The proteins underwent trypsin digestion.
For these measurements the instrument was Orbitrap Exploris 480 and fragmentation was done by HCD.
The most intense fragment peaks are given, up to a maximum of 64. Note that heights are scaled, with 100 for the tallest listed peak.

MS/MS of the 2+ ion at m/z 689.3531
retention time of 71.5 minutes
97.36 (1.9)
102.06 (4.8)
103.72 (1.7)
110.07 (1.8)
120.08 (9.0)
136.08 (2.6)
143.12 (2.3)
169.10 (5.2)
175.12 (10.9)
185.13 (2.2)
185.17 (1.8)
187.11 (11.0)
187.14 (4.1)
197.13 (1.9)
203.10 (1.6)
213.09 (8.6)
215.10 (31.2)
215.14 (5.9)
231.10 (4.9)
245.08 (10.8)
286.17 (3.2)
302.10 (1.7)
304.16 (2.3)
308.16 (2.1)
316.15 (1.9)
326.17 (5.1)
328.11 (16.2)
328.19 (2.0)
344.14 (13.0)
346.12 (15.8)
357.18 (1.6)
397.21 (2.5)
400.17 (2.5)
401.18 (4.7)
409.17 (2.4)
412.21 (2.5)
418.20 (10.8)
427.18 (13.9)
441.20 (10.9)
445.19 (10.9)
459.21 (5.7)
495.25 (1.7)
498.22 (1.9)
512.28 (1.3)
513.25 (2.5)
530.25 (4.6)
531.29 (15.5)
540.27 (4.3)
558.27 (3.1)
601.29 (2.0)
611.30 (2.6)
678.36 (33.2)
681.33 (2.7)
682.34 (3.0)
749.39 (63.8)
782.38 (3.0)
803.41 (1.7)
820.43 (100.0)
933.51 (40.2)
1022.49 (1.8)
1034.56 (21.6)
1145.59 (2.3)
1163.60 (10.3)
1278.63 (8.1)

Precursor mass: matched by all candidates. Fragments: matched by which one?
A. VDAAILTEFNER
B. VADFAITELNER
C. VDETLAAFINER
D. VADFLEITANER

The answer is C. The counts of b and y ions that match are 7 for A, 5 for B, 15 for C and 4 for D.

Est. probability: 0.99
Interpreted peaks:
* 102.06 = imm E
* 120.08 = imm F
* 175.12 = y1
* 185.13 = LA internal
* 187.11 = a2
* 187.14 = TL-CO internal
* 197.13 = TL-H2O internal
* 203.10 = ET-CO internal
* 213.09 = ET-H2O internal
* 215.10 = b2
* 215.14 = TL internal
* 231.10 = ET internal
* 245.08 = DE internal
* 286.17 = TLA internal
* 304.16 = y2
* 316.15 = a3
* 328.11 = DET-H2O internal
* 344.14 = b3
* 346.12 = DET internal
* 357.18 = INE internal
* 401.18 = y3-NH3
* 418.20 = y3
* 427.18 = b4-H2O
* 445.19 = b4
* 459.21 = DETL internal
* 531.29 = y4
* 540.27 = b5-H2O
* 558.27 = b5
* 611.30 = b6-H2O
* 678.36 = y5
* 682.34 = b7-H2O
* 749.39 = y6
* 803.41 = y7-NH3
* 820.43 = y7
* 933.51 = y8
* 1034.56 = y9
* 1145.59 = y10-H2O
* 1163.60 = y10
* 1278.63 = y11